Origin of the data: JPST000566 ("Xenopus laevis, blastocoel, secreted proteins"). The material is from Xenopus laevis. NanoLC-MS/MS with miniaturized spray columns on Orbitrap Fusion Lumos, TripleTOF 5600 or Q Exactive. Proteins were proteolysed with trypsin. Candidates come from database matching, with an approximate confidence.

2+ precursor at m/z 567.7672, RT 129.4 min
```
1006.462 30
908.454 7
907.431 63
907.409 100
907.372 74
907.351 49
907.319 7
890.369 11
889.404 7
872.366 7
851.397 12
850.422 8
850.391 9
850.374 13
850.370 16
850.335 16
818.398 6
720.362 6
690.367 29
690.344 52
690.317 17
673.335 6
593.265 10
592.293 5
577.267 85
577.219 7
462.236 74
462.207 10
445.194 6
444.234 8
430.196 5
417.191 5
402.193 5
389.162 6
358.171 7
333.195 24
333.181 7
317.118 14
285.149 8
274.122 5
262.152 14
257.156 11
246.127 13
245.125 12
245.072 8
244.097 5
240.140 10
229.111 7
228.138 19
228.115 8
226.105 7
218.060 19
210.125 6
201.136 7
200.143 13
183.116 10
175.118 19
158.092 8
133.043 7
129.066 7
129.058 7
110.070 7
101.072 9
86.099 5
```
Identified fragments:
y1 +R	175.118
y2 +S	262.152
y3 +A	333.181
y4 +E	462.236
y5 +D	577.267
y6 +L	690.344
y7 +C(cam)	850.374
y8 +G	907.409
y9 +V	1006.462
b2 +GA	129.066
b3 +V	228.138
b4 +G	285.149
b5 +C(cam)	445.194
y1-NH3	158.092
y2-NH3	245.125
y4-H2O	444.234
y6-NH3	673.335
y7-NH3^2	417.191
y8-H2O	889.404
y8-NH3	890.369
b3-H2O	210.125
a2	101.072
a3	200.143
internal-GC(cam)	218.060
internal-C(cam)L-CO	246.127
internal-C(cam)L	274.122
immonium L/I	86.099
immonium C(cam)	133.043
Ranking: {"GAVGC(cam)LDEASR": 0.99}
Chemical formula: C44H75N15O18S
Theoretical neutral mass: 1133.5135 Da